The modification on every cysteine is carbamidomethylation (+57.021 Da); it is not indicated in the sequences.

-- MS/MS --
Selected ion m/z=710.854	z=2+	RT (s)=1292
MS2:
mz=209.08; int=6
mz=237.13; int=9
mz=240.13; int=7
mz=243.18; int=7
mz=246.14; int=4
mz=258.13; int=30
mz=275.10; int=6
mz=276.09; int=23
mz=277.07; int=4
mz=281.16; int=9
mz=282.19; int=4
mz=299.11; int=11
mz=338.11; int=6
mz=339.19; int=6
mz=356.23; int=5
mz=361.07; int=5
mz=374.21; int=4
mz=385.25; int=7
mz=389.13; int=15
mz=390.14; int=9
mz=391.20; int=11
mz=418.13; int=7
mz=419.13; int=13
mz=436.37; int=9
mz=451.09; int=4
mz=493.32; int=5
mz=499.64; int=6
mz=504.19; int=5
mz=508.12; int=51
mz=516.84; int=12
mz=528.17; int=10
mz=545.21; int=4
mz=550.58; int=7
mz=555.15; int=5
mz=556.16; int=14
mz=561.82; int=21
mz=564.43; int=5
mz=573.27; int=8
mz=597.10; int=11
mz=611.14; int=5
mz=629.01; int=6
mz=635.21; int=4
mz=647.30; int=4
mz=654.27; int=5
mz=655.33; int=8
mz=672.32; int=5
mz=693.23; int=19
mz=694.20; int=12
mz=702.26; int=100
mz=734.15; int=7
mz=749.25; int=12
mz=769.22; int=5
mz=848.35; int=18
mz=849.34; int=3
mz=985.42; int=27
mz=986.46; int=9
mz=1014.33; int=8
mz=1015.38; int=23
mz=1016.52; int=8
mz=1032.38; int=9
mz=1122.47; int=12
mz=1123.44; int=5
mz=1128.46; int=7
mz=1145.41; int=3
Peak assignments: 702.26 parent-H2O^2+ | 258.13 y2-H2O | 985.42 y8 | 1015.38 b9-NH3 | 276.09 y2 | 561.82 y9^2+ | 848.35 y7 | 389.13 y3 | 556.16 b5-NH3 | 419.13 b4-NH3 | 749.25 y6 | 516.84 b9^2+ | 1122.47 y9 | 299.11 b3 | 281.16 b3-H2O | 436.37 b4 | 986.46 y8 13C | 1032.38 b9 | 1014.33 b9-H2O | 1016.52 b9-NH3 13C | 573.27 b5 | 655.33 b6-NH3 | 418.13 b4-H2O | 1128.46 b10-NH3 | 555.15 b5-H2O | 769.22 b7-NH3 | 504.19 y4 | 493.32 y8^2+ | 1123.44 y9 13C | 654.27 b6-H2O | 672.32 b6 | 545.21 a5 | 635.21 y5 | 1145.41 b10 | 849.34 y7 13C
Suggested sequence: QAVHHVNMDIEK
Match probability: 0.99
Modifications: none; Explained intensity: 65%; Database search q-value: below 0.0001; Observed mass: 1419.693 Da; Order taken from the database: Q1-V3, E11-K12

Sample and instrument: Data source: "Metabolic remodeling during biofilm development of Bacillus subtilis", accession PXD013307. The biological source of the sample is Bacillus subtilis subsp. subtilis NCIB 3610 = ATCC 6051 = DSM 10. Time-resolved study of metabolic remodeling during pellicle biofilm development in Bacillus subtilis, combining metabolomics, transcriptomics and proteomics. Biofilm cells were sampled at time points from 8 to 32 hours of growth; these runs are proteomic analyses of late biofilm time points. The sample: strain: NCIB 3610; material: pellicle biofilm cells; time: 28 h. Digest: trypsin. Fragmentation used: HCD. MS2 resolution: low (0.5 m/z tolerance).